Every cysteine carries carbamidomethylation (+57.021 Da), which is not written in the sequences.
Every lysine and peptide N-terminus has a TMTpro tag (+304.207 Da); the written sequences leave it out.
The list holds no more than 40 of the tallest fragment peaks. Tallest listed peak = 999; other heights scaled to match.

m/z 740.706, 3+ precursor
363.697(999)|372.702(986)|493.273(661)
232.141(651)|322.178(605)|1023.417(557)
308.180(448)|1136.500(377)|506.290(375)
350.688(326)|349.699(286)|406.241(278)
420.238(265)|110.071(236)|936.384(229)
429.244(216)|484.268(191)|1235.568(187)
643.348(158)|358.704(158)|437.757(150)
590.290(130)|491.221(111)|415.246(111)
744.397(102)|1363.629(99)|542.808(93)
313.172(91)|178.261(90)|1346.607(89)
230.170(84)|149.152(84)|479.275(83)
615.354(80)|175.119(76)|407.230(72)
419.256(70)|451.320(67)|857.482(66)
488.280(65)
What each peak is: 363.70 (b5-H2O 2+) | 372.70 (b5 2+) | 493.27 (b7 2+) | 232.14 (y2) | 322.18 (b4 2+) | 1023.42 (y10) | 1136.50 (y11) | 506.29 (b3) | 420.24 (b6-H2O 2+) | 110.07 (Imm-H) | 936.38 (y9) | 429.24 (b6 2+) | 484.27 (b7-H2O 2+) | 1235.57 (y12) | 643.35 (b4) | 590.29 (y6) | 491.22 (y5) | 744.40 (b5) | 1363.63 (y13) | 542.81 (b8 2+) | 313.17 (b4-H2O 2+) | 1346.61 (y13-NH3) | 615.35 (a4) | 175.12 (y1) | 419.26 (b2) | 857.48 (b6) | 488.28 (b3-H2O)
Possible sequences:
1. GGSHTIQVISGCEVGSDGR (confidence 0.99)
PTMs: only the fixed ones | Calculated monoisotopic mass: 2219.0925 Da | Intensity explained: 78% | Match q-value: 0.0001 | Precursor neutral mass: 2219.096 Da | Stretches of unproven order: G1-G2, G11-E13, G15-D17

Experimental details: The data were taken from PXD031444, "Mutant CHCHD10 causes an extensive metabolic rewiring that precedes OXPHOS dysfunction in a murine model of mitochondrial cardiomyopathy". Origin (species): Mus musculus. Sample conditions: material: heart. Protein cleavage by trypsin. Instrument: Orbitrap Fusion Lumos, HCD.